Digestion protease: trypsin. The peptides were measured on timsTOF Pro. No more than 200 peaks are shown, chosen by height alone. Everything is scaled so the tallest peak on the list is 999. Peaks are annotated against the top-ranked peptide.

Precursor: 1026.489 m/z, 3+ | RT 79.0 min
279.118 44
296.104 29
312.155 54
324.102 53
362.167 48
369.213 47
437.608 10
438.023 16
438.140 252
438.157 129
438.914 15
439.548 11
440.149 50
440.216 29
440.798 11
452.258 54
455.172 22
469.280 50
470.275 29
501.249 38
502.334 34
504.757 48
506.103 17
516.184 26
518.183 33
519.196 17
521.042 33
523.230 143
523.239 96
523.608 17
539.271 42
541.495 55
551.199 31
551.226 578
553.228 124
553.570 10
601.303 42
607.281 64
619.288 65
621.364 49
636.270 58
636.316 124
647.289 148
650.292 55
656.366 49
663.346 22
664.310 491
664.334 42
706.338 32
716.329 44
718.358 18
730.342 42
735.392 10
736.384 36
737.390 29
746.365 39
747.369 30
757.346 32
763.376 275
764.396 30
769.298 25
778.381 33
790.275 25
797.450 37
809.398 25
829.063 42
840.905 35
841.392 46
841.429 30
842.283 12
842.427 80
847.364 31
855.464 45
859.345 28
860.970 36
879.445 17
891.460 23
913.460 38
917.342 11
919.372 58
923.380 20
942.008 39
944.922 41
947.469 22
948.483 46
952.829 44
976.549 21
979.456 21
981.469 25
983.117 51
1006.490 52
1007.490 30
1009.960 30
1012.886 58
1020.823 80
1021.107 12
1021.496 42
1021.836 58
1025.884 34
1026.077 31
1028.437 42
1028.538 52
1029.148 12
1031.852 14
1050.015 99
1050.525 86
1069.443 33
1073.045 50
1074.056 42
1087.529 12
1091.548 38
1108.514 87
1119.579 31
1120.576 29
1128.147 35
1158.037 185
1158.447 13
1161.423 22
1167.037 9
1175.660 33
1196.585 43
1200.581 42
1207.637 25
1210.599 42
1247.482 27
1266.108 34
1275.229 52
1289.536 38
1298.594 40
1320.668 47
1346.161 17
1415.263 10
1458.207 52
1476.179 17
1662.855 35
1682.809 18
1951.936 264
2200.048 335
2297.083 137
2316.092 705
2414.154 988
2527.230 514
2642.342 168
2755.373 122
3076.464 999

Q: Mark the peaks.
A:
296.10 → a2
312.16 → int(DVP)
324.10 → b2
362.17 → int(PYT)
438.14 → b3
452.26 → y4-NH3
469.28 → y4
523.23 → a4
551.23 → b4
636.32 → a5
647.29 → b5-NH3
663.35 → y6
664.31 → b5
746.37 → b6-NH3
747.37 → b6-NH3 isotope
763.38 → b6
778.38 → y7
840.91 → y15 2+
891.46 → y8
979.46 → b8
1006.49 → y9
1007.49 → y9 isotope
1020.82 → precursor-NH3 3+
1050.02 → y19 2+
1050.53 → y19 2+ isotope
1108.51 → b9-H2O
1119.58 → y10
1120.58 → y10 isotope
1158.04 → y21 2+
1298.59 → b11
1320.67 → y24 2+
1951.94 → y18
2200.05 → y20
2297.08 → y21-H2O
2414.15 → y22
2527.23 → y23

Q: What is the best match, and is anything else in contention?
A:
* C[+57.0215]YNILVDTFGDVPYTEALDIDGHPQPK | firm, 99%

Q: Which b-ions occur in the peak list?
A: b2, b3, b4, b5, b6, b8 and b11.

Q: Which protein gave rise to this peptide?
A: RagB/SusD domain protein (Fjoh_0404, A5FMX2), residues 141 to 167.

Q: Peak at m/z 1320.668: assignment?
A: m/z 1320.668 is identified as y24 2+, representing the last 24 residues (ILVDTFGDVPYTEALDIDGHPQPK), charge 2+.

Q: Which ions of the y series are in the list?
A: y4, y6, y7, y8, y9, y10, y15, y18, y19, y20, y21, y22, y23 and y24.